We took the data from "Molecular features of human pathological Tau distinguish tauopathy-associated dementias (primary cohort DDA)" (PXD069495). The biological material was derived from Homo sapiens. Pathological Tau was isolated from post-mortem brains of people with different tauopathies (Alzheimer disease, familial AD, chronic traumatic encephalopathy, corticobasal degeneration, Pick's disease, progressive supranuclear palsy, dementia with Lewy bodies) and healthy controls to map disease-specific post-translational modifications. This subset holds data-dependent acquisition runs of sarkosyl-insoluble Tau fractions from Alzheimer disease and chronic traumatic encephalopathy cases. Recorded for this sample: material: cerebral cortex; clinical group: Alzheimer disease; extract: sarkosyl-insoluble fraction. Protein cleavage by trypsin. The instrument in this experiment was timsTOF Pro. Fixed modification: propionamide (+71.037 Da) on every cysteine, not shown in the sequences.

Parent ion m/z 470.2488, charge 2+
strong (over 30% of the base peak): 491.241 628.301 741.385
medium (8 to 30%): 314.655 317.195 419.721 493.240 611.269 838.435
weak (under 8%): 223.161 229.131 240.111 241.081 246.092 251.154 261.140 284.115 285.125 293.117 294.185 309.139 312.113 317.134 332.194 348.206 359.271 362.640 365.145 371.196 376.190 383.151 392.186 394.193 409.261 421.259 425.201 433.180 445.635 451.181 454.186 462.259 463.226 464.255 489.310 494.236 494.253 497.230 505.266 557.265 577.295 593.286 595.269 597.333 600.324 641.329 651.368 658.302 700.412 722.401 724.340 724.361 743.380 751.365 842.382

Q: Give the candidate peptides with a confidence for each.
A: TPLHCAAR - 0.99

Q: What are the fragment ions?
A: 229.131 y2-17 | 246.092 internal CA | 294.185 b3-18 | 312.113 internal HC | 314.655 y5^2 | 317.195 y3 | 348.206 internal PLH | 371.196 y6^2 | 383.151 internal HCA | 419.721 y7^2 | 425.201 internal LHC | 454.186 internal HCAA | 491.241 y4 | 593.286 internal PLHCA | 611.269 y5-17 | 628.301 y5 | 724.361 y6-17 | 741.385 y6 | 838.435 y7

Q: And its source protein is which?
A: Ankyrin-1 (ANK1, P16157), residues 274 to 281; number of other genes with the same peptide: 1.

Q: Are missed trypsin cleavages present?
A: No missed sites.